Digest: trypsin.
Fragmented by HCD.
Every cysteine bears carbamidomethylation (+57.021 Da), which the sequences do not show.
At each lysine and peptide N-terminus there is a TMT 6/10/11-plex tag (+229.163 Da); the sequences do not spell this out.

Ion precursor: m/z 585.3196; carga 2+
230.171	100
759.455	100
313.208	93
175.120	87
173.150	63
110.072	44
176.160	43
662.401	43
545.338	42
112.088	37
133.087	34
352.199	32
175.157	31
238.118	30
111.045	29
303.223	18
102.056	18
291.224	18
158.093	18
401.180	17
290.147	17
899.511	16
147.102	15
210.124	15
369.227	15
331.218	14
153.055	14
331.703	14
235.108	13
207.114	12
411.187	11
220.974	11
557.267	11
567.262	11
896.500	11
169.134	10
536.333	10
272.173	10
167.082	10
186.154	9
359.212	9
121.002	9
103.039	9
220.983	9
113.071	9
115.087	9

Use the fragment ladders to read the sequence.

The uncharged mass of the precursor at m/z 585.3196 (2+) is 1168.625 Da.

y series (read from the C-terminus; start 19.018, water plus a proton):
y1 175.120: +156.102 = R
y2 272.173: +97.053 = P
y3 369.227: +97.054 = P
y(n) 662.401: +293.174 = a gap that may be H + R (this step gives no order)
y(n) 759.455: +97.054 = P
Step from the final y ion to the whole peptide (MH+): 410.18 = T(+79.97) with the terminal +229.16

These steps get as far as T[+79.9663]P[293.174 Da]PPR, leaving the gaps open.

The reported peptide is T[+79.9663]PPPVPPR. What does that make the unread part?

293.174 = PPV (calculated 293.174)
Its calculated mass is 1168.621 Da, and the precursor gives 1168.625.

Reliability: 0.99
Identified fragments: 175.120 [y1]; 272.173 [y2]; 369.227 [y3]; 662.401 [y6]; 331.703 [y6^2]; 759.455 [y7]; 411.187 [b1]; 158.093 [y1-17]; 352.199 [y3-17]; 536.333 [precursor-98^2]; 112.088 [imm R-17]; 230.171 [cleaved tag]